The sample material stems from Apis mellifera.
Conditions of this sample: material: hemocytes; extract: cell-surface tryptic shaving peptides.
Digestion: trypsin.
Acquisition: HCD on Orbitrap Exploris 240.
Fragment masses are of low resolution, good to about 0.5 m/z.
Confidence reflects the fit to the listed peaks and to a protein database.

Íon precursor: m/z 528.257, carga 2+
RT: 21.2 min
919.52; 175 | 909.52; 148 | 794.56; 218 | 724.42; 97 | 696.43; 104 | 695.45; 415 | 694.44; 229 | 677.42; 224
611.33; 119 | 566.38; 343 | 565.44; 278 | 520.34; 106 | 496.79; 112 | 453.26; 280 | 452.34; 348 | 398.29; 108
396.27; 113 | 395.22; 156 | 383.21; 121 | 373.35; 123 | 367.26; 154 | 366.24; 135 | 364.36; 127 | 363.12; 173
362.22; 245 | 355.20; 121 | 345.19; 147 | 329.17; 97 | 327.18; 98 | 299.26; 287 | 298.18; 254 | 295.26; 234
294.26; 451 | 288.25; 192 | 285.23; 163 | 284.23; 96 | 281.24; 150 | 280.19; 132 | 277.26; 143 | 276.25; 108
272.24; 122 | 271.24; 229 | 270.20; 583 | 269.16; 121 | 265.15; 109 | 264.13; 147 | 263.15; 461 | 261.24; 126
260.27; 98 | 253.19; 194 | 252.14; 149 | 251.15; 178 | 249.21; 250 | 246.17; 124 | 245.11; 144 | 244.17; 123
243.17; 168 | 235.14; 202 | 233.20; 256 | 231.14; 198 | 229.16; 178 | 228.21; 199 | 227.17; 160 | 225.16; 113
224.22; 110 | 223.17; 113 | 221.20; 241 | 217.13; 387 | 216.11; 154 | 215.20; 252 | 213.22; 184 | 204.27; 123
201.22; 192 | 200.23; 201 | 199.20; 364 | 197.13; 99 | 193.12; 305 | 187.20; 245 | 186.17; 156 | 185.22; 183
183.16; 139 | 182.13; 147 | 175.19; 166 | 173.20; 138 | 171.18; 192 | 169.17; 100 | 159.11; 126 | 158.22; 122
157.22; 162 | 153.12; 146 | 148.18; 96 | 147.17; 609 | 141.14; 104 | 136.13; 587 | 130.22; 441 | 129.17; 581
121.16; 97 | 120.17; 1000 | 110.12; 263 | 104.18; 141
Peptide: M(ox)DVELGTFK
Probability correct: 99%
Other candidates: none found
Modifications: oxidation on M1
Calculated monoisotopic mass: 1054.5005 Da
Matched intensity: 26%
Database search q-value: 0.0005
Protein: Apolipophorins (LOC408961, A0A7M7SQ18)
Location: 3180-3188
Order not shown by the fragments: M1-D2
Interpreted peaks: 120.17 [imm(F)], 129.17 [y1-H2O], 147.17 [y1], 235.14 [a2], 245.11 [b2-H2O], 263.15 [b2], 276.25 [y2-H2O], 277.26 [y2-NH3], 294.26 [y2], 362.22 [b3], 395.22 [y3], 452.34 [y4], 565.44 [y5], 677.42 [y6-NH3], 694.44 [y6], 909.52 [b8]